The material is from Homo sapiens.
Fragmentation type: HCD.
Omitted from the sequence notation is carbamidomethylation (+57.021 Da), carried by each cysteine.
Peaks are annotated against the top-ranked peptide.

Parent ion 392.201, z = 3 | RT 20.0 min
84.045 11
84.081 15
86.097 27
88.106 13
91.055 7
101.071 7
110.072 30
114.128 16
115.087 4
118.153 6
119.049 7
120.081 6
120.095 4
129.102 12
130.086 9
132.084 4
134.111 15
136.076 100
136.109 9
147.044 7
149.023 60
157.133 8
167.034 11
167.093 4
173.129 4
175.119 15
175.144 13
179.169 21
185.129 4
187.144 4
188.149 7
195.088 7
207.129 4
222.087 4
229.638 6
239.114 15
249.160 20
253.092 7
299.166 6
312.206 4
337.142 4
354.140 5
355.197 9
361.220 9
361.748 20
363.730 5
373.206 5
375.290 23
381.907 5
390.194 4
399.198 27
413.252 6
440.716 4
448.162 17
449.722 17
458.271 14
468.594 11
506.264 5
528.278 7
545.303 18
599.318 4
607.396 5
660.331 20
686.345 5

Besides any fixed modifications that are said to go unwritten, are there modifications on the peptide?
Nope.

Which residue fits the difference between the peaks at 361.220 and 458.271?
Between the peaks lies a gap of 97.051, matching proline (P), for which the residue mass is 97.053.

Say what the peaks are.
136.076 -> imm(Y), 110.072 -> imm(H), 399.198 -> y7^2, 86.097 -> imm(L/I), 249.160 -> a2, 660.331 -> y6, 545.303 -> y5, 449.722 -> y8^2, 175.119 -> y1, 239.114 -> int TH, 458.271 -> y4, 361.220 -> y3, 253.092 -> int HD, 528.278 -> y5-NH3, 229.638 -> y4^2, 354.140 -> int THD, 506.264 -> y9^2, 440.716 -> y8-H2O^2, 390.194 -> y7-H2O^2

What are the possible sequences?
YLTHDSPSVR [very strong]

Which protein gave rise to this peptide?
U1 small nuclear ribonucleoprotein C (SNRPC, P09234), residues 12 to 21.